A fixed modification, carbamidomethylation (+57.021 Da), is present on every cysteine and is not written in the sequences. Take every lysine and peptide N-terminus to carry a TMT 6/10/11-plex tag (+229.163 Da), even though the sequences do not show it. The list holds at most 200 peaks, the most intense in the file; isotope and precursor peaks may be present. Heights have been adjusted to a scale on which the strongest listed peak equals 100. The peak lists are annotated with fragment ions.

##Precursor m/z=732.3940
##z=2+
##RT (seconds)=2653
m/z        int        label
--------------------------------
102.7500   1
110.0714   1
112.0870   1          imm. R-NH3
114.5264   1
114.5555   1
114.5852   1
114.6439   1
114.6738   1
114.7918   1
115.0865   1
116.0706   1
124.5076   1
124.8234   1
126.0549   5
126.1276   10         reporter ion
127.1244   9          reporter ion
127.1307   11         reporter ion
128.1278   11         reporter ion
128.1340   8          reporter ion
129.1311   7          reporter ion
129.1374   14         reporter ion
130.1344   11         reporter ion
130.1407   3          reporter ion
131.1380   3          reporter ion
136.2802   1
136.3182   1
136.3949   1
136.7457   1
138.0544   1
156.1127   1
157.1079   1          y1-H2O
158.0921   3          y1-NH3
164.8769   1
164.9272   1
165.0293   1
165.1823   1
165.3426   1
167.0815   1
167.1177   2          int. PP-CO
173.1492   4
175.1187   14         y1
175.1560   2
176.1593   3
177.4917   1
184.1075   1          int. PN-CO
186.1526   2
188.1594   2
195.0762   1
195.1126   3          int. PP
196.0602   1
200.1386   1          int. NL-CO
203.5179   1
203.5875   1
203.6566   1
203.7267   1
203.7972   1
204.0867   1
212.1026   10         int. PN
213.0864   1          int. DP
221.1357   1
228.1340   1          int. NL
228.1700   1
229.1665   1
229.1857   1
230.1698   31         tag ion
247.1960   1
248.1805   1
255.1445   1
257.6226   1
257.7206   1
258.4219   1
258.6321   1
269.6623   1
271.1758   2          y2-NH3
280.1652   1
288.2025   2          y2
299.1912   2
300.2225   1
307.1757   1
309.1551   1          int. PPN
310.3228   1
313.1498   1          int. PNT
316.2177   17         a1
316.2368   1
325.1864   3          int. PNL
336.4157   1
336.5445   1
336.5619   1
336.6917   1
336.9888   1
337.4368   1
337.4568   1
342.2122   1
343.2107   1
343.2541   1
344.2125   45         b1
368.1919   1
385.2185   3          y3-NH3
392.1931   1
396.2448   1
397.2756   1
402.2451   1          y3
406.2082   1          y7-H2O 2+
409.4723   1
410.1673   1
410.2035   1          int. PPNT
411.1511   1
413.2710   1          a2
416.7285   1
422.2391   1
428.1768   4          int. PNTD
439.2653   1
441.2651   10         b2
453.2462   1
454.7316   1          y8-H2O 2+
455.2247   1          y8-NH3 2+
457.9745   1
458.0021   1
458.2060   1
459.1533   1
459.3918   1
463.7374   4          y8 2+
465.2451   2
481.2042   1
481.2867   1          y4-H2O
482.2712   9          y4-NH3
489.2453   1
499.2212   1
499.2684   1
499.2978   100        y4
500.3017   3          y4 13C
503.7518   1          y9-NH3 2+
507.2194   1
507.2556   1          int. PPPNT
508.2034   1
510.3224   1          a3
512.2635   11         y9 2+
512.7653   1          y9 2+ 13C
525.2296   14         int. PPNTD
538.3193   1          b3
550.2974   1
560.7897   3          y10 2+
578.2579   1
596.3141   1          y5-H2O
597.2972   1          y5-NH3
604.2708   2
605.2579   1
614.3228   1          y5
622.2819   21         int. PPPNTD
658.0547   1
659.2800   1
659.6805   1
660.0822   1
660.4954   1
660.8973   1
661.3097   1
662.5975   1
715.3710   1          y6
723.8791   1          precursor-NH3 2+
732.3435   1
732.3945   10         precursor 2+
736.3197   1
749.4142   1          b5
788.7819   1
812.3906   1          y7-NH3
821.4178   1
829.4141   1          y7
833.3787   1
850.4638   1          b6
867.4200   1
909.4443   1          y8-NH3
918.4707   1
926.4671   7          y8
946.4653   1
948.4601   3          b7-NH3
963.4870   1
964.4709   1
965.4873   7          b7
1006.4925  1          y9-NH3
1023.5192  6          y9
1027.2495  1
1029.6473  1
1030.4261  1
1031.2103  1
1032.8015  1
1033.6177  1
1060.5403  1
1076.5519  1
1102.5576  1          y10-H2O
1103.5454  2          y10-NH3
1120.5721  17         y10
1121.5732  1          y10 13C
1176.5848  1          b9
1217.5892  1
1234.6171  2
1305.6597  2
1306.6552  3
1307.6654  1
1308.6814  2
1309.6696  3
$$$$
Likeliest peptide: NPPPNTDPNLR
Confidence in the match: 99%
Alternatives: none in contention
PTMs: only the fixed ones
Calculated mass: 1462.7731 Da
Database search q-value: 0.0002
From protein: Far upstream element (FUSE) binding protein 3 (Fubp3, Q3TIX6)
Residues the ladder does not order: none

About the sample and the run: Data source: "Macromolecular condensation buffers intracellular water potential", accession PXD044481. The biological material was derived from Mus musculus. The peptides come from proteins digested with trypsin. Run on Q Exactive, fragmented with HCD.